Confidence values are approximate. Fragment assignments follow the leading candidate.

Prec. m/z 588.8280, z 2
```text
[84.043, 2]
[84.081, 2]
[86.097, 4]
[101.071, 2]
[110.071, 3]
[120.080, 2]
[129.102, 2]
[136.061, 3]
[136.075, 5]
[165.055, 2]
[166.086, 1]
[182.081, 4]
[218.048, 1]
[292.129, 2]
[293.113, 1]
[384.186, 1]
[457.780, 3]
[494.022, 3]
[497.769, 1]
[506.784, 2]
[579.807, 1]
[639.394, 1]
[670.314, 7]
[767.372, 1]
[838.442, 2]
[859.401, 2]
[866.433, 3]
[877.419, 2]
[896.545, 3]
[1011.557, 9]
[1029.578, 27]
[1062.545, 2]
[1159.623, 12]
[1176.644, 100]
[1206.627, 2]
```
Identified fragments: {"y1": 166.086, "b5": 639.394, "b7": 896.545, "b8": 1011.557, "b8-NH3++": 497.769, "precursor": 1176.644, "Imm-Q-NH3": 84.043, "Imm-L/I": 86.097, "Imm-Q": 101.071, "Imm-F": 120.080}
Proposed peptides:
* RIQQITRDF | 90%
Calculated monoisotopic mass: 1175.6411 Da
Mass error: +0.3 ppm
Bonds covered: 3 of 8
From protein: Vigilin (HDLBP, Q00341)
Precursor neutral mass: 1175.641 Da

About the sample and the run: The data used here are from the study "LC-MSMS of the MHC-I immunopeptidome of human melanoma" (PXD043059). Source organism: Homo sapiens. Sample conditions: extract: MHC class I immunoprecipitated peptides. No digest: the peptides were measured without adding a protease. Which instrument? orbitrap.